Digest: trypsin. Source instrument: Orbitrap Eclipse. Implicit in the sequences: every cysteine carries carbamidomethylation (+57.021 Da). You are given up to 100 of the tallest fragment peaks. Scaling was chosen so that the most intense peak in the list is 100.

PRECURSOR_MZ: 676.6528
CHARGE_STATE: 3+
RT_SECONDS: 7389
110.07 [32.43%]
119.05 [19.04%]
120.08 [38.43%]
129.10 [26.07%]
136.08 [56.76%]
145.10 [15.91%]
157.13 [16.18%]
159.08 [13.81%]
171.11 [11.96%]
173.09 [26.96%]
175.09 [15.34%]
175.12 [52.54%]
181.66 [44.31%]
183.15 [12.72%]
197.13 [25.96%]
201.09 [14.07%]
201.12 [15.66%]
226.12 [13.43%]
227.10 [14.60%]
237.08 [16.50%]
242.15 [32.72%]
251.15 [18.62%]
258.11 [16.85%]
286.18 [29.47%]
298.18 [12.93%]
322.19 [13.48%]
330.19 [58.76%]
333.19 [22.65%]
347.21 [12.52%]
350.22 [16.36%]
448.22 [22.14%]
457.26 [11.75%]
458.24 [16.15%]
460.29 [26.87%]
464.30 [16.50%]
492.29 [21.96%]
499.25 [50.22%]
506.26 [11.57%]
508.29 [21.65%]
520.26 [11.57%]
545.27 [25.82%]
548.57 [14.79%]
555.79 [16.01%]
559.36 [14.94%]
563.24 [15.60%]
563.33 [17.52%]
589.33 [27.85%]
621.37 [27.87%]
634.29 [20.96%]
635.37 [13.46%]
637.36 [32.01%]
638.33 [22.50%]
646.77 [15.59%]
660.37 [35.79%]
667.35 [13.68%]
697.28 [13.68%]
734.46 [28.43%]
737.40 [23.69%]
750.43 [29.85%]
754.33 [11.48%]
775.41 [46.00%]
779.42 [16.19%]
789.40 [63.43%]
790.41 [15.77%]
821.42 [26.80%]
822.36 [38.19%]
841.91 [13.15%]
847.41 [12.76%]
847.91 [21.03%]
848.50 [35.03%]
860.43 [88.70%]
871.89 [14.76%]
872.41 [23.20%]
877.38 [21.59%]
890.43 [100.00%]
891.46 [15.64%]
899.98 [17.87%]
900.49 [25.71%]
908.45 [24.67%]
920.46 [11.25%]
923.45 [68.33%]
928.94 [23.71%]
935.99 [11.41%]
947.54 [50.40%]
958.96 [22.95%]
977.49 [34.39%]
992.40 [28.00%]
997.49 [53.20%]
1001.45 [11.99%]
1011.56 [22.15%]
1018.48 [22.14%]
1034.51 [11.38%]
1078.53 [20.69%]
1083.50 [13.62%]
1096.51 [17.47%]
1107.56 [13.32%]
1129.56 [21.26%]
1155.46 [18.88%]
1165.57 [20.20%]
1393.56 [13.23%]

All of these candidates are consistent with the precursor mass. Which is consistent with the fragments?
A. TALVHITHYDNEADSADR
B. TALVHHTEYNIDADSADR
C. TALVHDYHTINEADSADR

(A)
How many b and y ions does each candidate match? 14 for A, 8 for B and 9 for C.

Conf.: 99%
Assigned peaks: 110.07 is imm. H, 136.08 is imm. Y, 145.10 is a2, 173.09 is b2, 175.12 is y1, 286.18 is b3, 448.22 is y4, 563.24 is y5, 634.29 is y6, 646.77 is y11²⁺, 697.28 is y12²⁺, 822.36 is y14²⁺, 871.89 is y15²⁺, 877.38 is y8, 992.40 is y9, 1155.46 is y10, 1393.56 is y12